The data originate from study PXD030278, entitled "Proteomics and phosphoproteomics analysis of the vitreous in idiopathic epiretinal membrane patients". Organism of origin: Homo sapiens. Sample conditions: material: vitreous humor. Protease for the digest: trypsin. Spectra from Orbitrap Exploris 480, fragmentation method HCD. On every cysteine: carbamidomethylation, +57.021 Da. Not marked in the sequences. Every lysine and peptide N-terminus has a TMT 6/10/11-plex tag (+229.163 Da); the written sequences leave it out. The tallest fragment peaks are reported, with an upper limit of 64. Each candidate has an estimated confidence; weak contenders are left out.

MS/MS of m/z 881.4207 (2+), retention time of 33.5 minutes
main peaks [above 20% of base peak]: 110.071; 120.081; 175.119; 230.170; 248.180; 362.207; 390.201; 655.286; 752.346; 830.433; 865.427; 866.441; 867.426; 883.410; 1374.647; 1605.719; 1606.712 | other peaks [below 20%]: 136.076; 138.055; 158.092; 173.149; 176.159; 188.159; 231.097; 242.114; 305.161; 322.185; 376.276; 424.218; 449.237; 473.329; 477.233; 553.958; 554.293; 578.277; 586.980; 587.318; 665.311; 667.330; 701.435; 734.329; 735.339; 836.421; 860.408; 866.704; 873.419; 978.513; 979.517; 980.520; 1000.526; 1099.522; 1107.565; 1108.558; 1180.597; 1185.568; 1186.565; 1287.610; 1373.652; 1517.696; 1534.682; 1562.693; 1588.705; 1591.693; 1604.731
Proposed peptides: no peptide assigned
Measured neutral mass: 1760.827 Da